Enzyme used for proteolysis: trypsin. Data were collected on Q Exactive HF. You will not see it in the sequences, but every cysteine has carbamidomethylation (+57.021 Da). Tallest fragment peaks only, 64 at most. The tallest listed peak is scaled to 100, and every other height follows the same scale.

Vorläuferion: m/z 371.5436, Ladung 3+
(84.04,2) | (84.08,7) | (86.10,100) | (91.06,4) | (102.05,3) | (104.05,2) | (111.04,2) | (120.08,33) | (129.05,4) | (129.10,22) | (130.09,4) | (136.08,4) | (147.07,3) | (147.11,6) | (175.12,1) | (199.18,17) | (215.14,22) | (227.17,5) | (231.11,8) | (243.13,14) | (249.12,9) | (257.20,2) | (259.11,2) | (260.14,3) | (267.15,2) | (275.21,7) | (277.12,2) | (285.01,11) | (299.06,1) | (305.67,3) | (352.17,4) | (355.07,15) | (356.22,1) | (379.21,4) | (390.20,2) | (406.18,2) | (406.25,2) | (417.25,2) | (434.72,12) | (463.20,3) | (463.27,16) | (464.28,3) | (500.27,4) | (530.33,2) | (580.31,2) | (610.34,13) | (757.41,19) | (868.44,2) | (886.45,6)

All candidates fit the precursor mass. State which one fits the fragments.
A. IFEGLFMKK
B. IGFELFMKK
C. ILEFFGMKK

C. b and y ions matched: 5 for A, 4 for B and 12 for C.

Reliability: secure, 99%
Fragment assignments:
84.04: immonium E-H2O
84.08: immonium K-NH3
86.10: immonium L/I
102.05: immonium E
104.05: immonium M
120.08: immonium F
129.10: y1-H2O
130.09: y1-NH3
147.11: y1
199.18: a2
215.14: int(LE-CO)
227.17: b2
243.13: int(LE)
249.12: int(EF-CO)
257.20: y2-H2O
259.11: int(EF-H2O)
260.14: int(MK)
275.21: y2
277.12: int(EF)
305.67: y5²⁺
352.17: int(FFG)
356.22: b3
379.21: y6²⁺
390.20: int(LEF)
406.25: y3
434.72: y7-H2O²⁺
463.27: y4
500.27: y8²⁺
610.34: y5
757.41: y6
868.44: y7-H2O
886.45: y7